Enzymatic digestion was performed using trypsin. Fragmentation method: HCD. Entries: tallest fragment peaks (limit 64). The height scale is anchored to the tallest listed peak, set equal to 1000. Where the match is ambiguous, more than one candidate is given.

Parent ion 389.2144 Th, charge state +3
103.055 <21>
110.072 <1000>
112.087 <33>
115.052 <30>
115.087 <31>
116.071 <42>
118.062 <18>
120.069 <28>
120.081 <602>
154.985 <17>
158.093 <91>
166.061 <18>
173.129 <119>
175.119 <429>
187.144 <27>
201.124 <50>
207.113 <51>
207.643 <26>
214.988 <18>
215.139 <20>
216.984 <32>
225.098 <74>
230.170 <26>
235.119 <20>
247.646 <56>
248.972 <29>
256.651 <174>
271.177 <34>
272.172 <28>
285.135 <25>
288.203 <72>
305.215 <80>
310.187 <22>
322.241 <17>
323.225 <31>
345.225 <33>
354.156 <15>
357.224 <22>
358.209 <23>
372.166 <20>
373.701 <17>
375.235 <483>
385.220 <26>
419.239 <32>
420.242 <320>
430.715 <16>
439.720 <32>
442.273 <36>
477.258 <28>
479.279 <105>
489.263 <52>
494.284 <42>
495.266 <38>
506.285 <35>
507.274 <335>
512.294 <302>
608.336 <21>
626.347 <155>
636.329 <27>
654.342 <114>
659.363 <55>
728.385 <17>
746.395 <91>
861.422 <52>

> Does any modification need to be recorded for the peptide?
Reportable modification: yes; a TMTpro tag on the N-terminus.

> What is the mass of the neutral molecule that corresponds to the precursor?
1164.621 Da [(m/z − 1.00728) × 3].

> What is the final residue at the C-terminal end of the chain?
R (arginine).

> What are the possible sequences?
(tmtpro)-DSFHSLR, confident, 99%

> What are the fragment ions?
Imm-H = 110.072 | Imm-R-NH3 = 112.087 | Imm-F = 120.081 | y1-NH3 = 158.093 | int(SL-CO) = 173.129 | y1 = 175.119 | int(SL) = 201.124 | int(HS) = 225.098 | y4-H2O^2 = 247.646 | y4^2 = 256.651 | y2-NH3 = 271.177 | int(FH) = 285.135 | y2 = 288.203 | tag ion = 305.215 | int(SFH-H2O) = 354.156 | y3-H2O = 357.224 | y3-NH3 = 358.209 | int(SFH) = 372.166 | y6^2 = 373.701 | y3 = 375.235 | b1 = 420.242 | b5-H2O^2 = 430.715 | b5^2 = 439.720 | a2 = 479.279 | b2-H2O = 489.263 | y4-H2O = 494.284 | y4-NH3 = 495.266 | b2 = 507.274 | y4 = 512.294 | a3 = 626.347 | b3-H2O = 636.329 | b3 = 654.342 | y5 = 659.363 | y6-H2O = 728.385 | y6 = 746.395